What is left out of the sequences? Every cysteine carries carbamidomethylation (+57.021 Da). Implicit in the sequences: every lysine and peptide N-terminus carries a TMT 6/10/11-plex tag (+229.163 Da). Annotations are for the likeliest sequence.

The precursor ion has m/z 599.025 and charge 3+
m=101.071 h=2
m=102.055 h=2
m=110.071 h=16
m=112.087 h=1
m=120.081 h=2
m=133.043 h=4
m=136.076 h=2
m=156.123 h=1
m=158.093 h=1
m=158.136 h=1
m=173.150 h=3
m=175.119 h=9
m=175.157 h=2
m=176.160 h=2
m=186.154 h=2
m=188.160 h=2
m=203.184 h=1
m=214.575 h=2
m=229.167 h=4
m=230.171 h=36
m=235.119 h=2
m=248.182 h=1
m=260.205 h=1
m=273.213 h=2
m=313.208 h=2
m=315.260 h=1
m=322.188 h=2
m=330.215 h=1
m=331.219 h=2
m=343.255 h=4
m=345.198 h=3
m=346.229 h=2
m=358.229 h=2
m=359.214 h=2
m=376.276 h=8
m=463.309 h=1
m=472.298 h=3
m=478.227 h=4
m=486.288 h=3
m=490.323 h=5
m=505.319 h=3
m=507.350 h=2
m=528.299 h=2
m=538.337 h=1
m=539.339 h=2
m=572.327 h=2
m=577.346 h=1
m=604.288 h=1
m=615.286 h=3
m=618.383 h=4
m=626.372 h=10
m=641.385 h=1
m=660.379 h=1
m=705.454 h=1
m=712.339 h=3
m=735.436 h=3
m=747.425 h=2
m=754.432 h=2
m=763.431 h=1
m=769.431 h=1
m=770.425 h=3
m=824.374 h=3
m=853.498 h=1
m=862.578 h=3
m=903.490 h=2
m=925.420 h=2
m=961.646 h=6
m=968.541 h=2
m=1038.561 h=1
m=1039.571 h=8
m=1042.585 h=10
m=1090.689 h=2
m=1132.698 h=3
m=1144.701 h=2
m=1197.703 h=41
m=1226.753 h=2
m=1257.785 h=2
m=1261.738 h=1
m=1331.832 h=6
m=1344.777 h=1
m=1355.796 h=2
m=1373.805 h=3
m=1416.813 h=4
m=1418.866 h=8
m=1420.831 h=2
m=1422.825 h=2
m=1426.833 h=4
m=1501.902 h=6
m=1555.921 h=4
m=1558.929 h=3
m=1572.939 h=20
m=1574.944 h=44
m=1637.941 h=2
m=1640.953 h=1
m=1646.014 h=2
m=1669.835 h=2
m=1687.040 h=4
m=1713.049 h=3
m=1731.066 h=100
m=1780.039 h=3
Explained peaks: 376.276 (y(1) +K) | 505.319 (y(2) +E) | 862.578 (y(3) +K) | 961.646 (y(4) +V) | 1090.689 (y(5) +E) | 1331.832 (y(7) +QL) | 1418.866 (y(8) +S) | 528.299 (b(3)-CH4SO) | 641.385 (b(4)-CH4SO) | 770.425 (b(5)-CH4SO) | 1226.753 (b(7)-CH4SO) | 1355.796 (b(8)-CH4SO) | 101.071 (immonium Q) | 102.055 (immonium E) | 230.171 (tag ion)
Plausible peptides:
1) M[Oxidation]SQLEVKEK 90%
Molecular formula: C70[13C]12H142N15[15N]3O23S; Calculated monoisotopic mass: 1794.0530 Da; Share of listed intensity explained: 17%; Backbone bonds with an ion: 7 of 8; Protein: Desmoplakin (DSP, P15924); Protein positions: 316-324; Species: Homo sapiens

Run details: Material from Homo sapiens was analysed. Experimental condition: strain: iPSC line with NKX2-1 GFP and SFTPC tdTomato reporters; material: iPSC-derived alveolar epithelial type 2 cells; genotype: doxycycline-inducible KRAS G12D in AAVS1; extract: whole proteome; tmt mix: doxycycline vs vehicle. Digestion was done with trypsin. MS/MS acquired on Q Exactive HF-X. Where isotope peaks gave a fragment's charge, it was converted to its singly charged m/z.